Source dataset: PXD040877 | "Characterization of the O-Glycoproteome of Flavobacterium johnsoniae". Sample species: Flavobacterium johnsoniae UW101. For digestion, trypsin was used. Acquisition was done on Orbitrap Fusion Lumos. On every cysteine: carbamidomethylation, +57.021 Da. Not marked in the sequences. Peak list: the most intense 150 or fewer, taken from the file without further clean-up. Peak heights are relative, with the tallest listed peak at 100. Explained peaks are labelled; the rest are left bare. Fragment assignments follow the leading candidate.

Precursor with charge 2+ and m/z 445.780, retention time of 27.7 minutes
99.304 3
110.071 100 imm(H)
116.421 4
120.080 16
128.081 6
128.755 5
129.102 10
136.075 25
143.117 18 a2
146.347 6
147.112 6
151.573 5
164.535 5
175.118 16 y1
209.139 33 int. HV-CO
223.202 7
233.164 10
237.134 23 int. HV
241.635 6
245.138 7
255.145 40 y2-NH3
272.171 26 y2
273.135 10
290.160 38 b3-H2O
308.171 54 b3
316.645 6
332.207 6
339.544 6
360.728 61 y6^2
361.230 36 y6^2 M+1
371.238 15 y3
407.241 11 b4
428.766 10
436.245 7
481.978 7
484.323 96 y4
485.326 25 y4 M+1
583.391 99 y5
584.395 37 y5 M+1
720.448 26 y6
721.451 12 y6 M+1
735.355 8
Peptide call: GIHVLVPR
Match confidence: 0.99
Runners-up: none close
Elemental formula: C41H71N13O9
Explained intensity: 81%
Bonds covered: 6 of 7
Source protein: 3-methyl-2-oxobutanoate dehydrogenase (2-methylpropanoyl-transferring) (Fjoh_4512, A5FBA2)
Residues: 606-613
Organism: Flavobacterium johnsoniae
Observed mass: 889.545 Da